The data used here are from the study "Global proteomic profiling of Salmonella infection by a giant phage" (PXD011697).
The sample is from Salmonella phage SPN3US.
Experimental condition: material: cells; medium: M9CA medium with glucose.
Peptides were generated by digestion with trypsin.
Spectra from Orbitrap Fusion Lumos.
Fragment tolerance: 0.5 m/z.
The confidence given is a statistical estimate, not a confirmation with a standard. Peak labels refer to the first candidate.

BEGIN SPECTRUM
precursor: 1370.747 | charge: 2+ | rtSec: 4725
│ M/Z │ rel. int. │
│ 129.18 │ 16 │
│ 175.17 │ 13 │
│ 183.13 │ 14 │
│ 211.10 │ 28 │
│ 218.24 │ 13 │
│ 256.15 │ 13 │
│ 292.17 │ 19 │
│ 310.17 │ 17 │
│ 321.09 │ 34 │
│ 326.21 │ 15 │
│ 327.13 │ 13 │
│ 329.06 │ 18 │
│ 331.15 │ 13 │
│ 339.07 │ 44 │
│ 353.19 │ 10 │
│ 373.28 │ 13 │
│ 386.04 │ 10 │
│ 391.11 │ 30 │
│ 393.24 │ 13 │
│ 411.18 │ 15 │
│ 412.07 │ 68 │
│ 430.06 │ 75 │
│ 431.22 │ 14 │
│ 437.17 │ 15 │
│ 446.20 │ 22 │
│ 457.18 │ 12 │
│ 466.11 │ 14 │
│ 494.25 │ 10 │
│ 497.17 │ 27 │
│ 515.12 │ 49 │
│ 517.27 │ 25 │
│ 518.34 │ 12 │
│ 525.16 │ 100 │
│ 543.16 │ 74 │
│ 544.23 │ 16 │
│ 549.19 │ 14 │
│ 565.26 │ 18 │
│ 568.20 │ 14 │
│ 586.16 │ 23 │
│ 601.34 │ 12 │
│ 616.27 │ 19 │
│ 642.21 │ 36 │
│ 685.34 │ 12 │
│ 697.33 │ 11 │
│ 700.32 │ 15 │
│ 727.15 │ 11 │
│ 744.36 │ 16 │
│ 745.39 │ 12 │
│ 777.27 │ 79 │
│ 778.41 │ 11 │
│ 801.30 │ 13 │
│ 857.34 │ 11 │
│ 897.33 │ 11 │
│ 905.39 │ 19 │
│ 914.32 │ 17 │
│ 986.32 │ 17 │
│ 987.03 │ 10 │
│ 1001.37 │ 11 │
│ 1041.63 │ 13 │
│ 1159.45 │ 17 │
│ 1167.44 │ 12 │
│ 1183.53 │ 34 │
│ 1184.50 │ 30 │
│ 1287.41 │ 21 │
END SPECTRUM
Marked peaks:
mz,ion
1183.53,y11
1184.50,y11 iso1
391.11,b3
517.27,y5
446.20,y4
616.27,y6
292.17,b2
744.36,y7
700.32,b6
801.30,b7
331.15,y3
601.34,b5
518.34,y5 iso1
857.34,y8
Best match: YKVPLVTTGGAGGQIDPTQIQVADLAK, almost certain, 99%
Calculated monoisotopic mass: 2739.4807 Da; Share of listed intensity explained: 19%; Cleavages seen: 12 of 26; Residues the ladder does not order: Y1-K2, P4-L5, T8-D16, P17-Q19, L25-K27